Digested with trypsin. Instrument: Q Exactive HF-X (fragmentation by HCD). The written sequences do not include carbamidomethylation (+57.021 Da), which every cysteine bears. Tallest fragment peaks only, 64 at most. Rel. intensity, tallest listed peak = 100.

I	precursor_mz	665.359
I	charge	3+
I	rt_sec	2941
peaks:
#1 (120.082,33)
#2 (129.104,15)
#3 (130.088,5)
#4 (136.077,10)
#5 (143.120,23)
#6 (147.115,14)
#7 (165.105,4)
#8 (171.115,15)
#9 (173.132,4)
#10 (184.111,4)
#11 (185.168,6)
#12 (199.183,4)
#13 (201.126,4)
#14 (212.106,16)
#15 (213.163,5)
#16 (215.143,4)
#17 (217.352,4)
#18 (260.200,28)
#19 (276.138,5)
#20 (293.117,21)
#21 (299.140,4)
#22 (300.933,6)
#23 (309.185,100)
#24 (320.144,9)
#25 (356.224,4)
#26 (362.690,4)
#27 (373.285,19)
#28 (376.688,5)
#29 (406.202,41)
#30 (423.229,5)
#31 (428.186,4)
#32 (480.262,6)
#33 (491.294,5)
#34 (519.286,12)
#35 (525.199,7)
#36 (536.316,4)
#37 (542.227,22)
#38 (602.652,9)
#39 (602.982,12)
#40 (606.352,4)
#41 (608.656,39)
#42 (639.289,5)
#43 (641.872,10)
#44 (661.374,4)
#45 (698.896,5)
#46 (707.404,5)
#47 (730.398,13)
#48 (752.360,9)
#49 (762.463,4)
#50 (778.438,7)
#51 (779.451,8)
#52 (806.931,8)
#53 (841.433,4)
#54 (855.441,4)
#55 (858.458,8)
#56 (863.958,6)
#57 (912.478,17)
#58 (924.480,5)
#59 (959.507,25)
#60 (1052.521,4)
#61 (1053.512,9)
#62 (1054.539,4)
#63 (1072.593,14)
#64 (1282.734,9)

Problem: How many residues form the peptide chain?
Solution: 18 residues long.

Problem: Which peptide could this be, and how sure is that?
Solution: VAPNSENPLLTQGHLFEK
P(correct): 99%
Could also be: nothing close

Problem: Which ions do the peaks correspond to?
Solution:
ion	m/z
Imm-F	120.08
y1-18	129.10
y1-17	130.09
a2	143.12
y1	147.12
b2	171.12
int PNS	299.14
y3-17	406.20
y3	423.23
int PNSE	428.19
y8^2+	480.26
y4-17	519.29
y4	536.32
int PNSEN	542.23
y16^3+	608.66
y11^2+	641.87
y12^2+	698.90
y6	730.40
y14^2+	806.93
y7-17	841.43
y15-17^2+	855.44
y7	858.46
y15^2+	863.96
y16^2+	912.48
b17^2+	924.48
y8	959.51
y9	1072.59
y11	1282.73